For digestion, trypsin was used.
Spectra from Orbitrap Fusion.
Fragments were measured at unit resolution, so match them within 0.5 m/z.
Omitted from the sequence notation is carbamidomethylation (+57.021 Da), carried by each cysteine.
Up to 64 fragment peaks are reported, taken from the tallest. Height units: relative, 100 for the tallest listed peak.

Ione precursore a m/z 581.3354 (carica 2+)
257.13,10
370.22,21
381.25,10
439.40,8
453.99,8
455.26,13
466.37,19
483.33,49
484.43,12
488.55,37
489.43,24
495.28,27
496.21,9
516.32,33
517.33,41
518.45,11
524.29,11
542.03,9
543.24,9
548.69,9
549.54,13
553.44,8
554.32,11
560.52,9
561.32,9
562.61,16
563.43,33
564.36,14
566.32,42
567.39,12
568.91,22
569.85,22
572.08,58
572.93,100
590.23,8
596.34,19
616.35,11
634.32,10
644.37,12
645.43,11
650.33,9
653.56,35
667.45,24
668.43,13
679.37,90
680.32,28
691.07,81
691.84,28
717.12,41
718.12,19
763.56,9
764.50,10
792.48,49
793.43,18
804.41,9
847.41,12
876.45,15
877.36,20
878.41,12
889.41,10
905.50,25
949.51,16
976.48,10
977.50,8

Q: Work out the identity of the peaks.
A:
  257.13 b3
  370.22 b4
  381.25 y3
  483.33 b5
  484.43 b5+i
  495.28 y4
  496.21 y4+i
  517.33 y9^2
  566.32 y5
  567.39 y5+i
  572.08 prec-18^2
  596.34 b6
  667.45 b7
  668.43 b7+i
  679.37 y6
  680.32 y6+i
  763.56 b8-18
  792.48 y7
  793.43 y7+i
  905.50 y8

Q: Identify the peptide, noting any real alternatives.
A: AGQLIIANSFK, probability 0.99

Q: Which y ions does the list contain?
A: y3, y4, y5, y6, y7, y8 and y9.

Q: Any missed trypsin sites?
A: None were missed.

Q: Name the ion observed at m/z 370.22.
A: m/z 370.22 = b4; the first 4 residues (AGQL), charge 1+.